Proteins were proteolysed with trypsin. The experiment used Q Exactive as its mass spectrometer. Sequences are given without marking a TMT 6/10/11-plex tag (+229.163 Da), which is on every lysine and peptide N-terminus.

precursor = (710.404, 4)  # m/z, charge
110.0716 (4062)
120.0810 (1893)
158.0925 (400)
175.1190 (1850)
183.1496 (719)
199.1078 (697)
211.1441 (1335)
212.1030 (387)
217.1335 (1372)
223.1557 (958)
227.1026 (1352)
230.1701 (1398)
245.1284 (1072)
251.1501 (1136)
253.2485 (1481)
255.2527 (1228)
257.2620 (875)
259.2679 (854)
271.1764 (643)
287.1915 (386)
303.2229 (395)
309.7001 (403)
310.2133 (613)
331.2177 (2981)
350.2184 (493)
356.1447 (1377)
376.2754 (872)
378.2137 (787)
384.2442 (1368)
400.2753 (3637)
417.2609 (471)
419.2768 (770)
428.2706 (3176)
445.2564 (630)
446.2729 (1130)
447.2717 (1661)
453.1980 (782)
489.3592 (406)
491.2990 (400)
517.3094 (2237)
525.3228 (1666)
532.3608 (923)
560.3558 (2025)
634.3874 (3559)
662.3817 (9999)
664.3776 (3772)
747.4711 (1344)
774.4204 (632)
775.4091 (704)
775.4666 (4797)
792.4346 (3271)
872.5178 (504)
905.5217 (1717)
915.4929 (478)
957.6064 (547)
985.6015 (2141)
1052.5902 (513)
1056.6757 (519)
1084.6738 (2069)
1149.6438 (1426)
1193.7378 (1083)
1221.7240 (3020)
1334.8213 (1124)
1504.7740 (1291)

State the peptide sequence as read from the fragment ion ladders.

The precursor m/z of 710.404 at charge 4+ translates to a neutral mass of 2837.587 Da.

y ladder from the C-terminus, baseline water + proton = 19.018:
y1 175.1190: +156.1012 = R
y? 446.2729: +271.1539 = an unread stretch
y? 517.3094: +71.0365 = A
y? 664.3776: +147.0682 = F
y? 792.4346: +128.0570 = Q
y? 905.5217: +113.0871 = L/I
y? 1052.5902: +147.0685 = F
y? 1149.6438: +97.0536 = P
y? 1504.7740: +355.1302 = an unread stretch
Beyond the last y ion, up to the whole peptide (MH+): 1333.82 = an unread stretch

b ladder as read from the N-terminus, with a proton (1.007) as the base:
b1 331.2177: +330.2104 = T with the terminal +229.16
b2 428.2706: +97.0529 = P
b3 525.3228: +97.0522 = P
b4 662.3817: +137.0589 = H
b5 775.4666: +113.0849 = L/I
b6 872.5178: +97.0512 = P
b7 985.6015: +113.0837 = L/I
b8 1084.6738: +99.0723 = V
b9 1221.7240: +137.0502 = H
b10 1334.8213: +113.0973 = L/I

Together the steps give TPPHLPLVHL(355.1302 Da)PFLQFA(271.1539 Da)R, with each open stretch written as its mass. L is written for L/I.

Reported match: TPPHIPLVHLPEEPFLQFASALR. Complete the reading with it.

Gap 355.1302 -> PEE (355.138)
Gap 271.1539 -> SAL (271.153)
The peptide's calculated mass is 2837.580 Da.

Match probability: 99%
Interpreted peaks: {"immonium H": 110.0716, "immonium F": 120.0810, "y1-NH3": 158.0925, "y1": 175.1190, "internal IP-CO": 183.1496, "internal PE-CO": 199.1078, "internal IP": 211.1441, "internal PF-CO": 217.1335, "internal HI-CO": 223.1557, "internal PE": 227.1026, "intact tag": 230.1701, "internal PF": 245.1284, "internal HI": 251.1501, "y2-NH3": 271.1764, "a1": 303.2229, "internal PLV": 310.2133, "b1": 331.2177, "internal LVH": 350.2184, "internal PEE": 356.1447, "a2": 400.2753, "b2": 428.2706, "internal PPHI": 445.2564, "y4": 446.2729, "internal PLVH": 447.2717, "internal PEEP": 453.1980, "y5": 517.3094, "b3": 525.3228, "internal PLVHL": 560.3558, "a4": 634.3874, "b4": 662.3817, "y6": 664.3776, "a5": 747.4711, "y7-H2O": 774.4204, "y7-NH3": 775.4091, "b5": 775.4666, "y7": 792.4346, "b6": 872.5178, "y8": 905.5217, "a7": 957.6064, "b7": 985.6015, "y9": 1052.5902, "a8": 1056.6757, "b8": 1084.6738, "y10": 1149.6438, "a9": 1193.7378, "b9": 1221.7240, "b10": 1334.8213, "y13": 1504.7740}